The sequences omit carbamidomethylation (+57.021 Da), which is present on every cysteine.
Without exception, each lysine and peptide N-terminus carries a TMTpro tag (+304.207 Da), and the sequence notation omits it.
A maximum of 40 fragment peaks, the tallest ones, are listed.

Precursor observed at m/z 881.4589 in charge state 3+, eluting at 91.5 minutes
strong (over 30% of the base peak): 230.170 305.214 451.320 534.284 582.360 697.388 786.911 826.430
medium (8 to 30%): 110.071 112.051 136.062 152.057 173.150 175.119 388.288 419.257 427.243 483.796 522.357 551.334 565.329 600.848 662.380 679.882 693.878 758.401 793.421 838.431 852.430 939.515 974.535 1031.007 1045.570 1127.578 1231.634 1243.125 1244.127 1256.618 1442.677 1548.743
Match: NDKYAGEEGMIEDMK - 99%
Mods: only the fixed ones | Formula: C95[13C]21H187N21[15N]6O37S2 | Theoretical neutral mass: 2641.3549 Da | Share of listed intensity explained: 55% | Cleavages seen: 13 of 14 | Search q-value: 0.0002 | From protein: Protein polybromo-1 (PBRM1, Q86U86) | Residues: 577-591 | Protein's organism: Homo sapiens
Identified fragments:
* 451.320 = y1+
* 582.360 = y2+
* 697.388 = y3+
* 826.430 = y4+
* 939.515 = y5+
* 1127.578 = y7+
* 1256.618 = y8+
* 1442.677 = y10+
* 419.257 = b1+
* 534.284 = b2+
* 483.796 = b3++
* 565.329 = b4++
* 600.848 = b5++
* 693.878 = b7++
* 758.401 = b8++
* 786.911 = b9++
* 852.430 = b10++
* 1031.007 = b13++
* 305.214 = cleaved tag

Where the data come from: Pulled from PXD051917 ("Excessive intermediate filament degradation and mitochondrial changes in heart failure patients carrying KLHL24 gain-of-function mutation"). The sample under study is from Homo sapiens. Digestion: trypsin. Fragmentation: HCD; instrument: Orbitrap Exploris 480.